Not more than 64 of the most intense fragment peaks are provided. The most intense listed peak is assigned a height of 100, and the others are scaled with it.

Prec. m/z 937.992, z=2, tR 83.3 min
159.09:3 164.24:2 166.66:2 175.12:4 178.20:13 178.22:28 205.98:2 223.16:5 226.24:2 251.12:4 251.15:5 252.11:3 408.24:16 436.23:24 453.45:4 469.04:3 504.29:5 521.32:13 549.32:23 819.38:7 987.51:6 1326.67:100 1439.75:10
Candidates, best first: {"ALNHLPLEYNSALYTR": "probable"}
Monoisotopic mass: 1873.9686 Da | Share of listed intensity explained: 71% | Protein: Complement component C6 (EGK_16449, G7MV56) | Residues: 341-356 | Taxon: Macaca mulatta | Precursor neutral mass: 1873.969 Da
Identified fragments:
159.09 3 unassigned
164.24 2 unassigned
166.66 2 unassigned
175.12 4 y1
178.20 13 unassigned
178.22 28 unassigned
205.98 2 unassigned
223.16 5 internal-HL-CO
226.24 2 unassigned
251.12 4 unassigned
251.15 5 internal-HL
252.11 3 internal-NH
408.24 16 a4
436.23 24 b4
453.45 4 unassigned
469.04 3 unassigned
504.29 5 unassigned
521.32 13 a5
549.32 23 b5
819.38 7 unassigned
987.51 6 unassigned
1326.67 100 y11
1439.75 10 y12

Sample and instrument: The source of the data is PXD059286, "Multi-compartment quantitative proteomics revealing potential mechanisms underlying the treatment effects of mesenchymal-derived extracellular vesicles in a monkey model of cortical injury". The sample was prepared from Macaca mulatta. Sample details: material: depleted plasma; health: cortical injury of primary motor cortex; time: 14 days after injury (before second infusion). Enzyme used for proteolysis: trypsin. The instrument was Orbitrap Fusion Lumos, and the fragmentation method was HCD.